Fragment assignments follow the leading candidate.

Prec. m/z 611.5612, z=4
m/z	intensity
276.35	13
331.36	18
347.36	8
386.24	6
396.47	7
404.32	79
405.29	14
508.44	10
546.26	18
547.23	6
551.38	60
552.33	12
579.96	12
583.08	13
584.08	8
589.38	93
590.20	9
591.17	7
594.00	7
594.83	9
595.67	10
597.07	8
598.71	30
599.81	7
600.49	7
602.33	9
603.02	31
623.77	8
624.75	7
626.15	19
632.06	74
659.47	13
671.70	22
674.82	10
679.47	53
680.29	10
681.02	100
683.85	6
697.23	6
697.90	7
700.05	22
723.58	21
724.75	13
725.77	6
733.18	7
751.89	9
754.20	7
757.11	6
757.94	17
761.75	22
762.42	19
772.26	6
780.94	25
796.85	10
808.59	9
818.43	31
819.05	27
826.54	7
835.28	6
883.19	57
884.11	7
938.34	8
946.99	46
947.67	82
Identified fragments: y3 +ATR at 347.36, y4 +G at 404.32, y5 +F at 551.38, y6 +Q at 679.47, y7 +E at 808.59, y10^2+ +FQI at 598.71, y19^3+ at 757.94, b6 at 602.33, b12^2+ at 697.90, b14^2+ +QI at 818.43, b14^3+ at 546.26, b15^2+ +E at 883.19, b15^3+ at 589.38, b16^2+ +Q at 946.99, b16^3+ at 632.06, b17^3+ +F at 681.02, b18^3+ +G at 700.05, b19^3+ +A at 723.58, y4-H2O at 386.24, y2 or y5^2+ at 276.35, y4 isotope at 405.29, y5 isotope at 552.33, y6 isotope at 680.29
Match: ATQEGDEKKFIFQIEQFGATR
Probability correct: 99%
Modifications: none; Calculated monoisotopic mass: 2442.2179 Da; Bonds covered: 10 of 20; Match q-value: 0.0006; Order not shown by the fragments: A1-T2, Q3-D6, E7-I11, Q13-I14, T20-R21

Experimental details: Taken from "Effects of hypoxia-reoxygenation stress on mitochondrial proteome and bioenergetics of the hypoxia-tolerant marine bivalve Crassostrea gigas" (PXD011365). The material is from Magallana gigas. Proteolysis was carried out with trypsin. The fragmentation method was CID. Low-resolution MS/MS; allow 0.5 m/z on fragment masses.